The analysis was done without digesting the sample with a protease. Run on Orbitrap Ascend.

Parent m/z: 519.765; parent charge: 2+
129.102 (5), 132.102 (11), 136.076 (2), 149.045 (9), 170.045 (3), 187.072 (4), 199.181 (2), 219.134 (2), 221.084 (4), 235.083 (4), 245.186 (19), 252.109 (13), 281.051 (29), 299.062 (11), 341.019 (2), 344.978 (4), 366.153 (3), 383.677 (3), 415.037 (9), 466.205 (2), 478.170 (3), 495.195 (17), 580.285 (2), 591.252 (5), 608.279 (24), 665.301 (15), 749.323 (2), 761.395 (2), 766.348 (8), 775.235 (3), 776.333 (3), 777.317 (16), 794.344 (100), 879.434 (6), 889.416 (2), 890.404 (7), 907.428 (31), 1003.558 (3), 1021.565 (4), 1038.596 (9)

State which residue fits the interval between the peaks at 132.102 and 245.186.
The gap equals 113.084 and corresponds to leucine or isoleucine (L/I), which has a residue mass of 113.084.

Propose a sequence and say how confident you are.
{"NHNEIGELI": "99%"}

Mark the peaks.
y1+ (132.102), int(GE) (187.072), b2-NH3+ (235.083), y2+ (245.186), b2+ (252.109), b3+ (366.153), b4-NH3+ (478.170), b4+ (495.195), a5+ (580.285), b5-NH3+ (591.252), b5+ (608.279), b6+ (665.301), a7+ (766.348), b7-H2O+ (776.333), b7-NH3+ (777.317), b7+ (794.344), a8+ (879.434), b8-H2O+ (889.416), b8-NH3+ (890.404), b8+ (907.428)

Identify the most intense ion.
The signal at m/z 794.344 is annotated b7+: the first 7 residues (NHNEIGE), charge 1+.

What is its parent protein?
U5 small nuclear ribonucleoprotein 200 kDa helicase (SNRNP200, O75643), residues 1157 to 1165.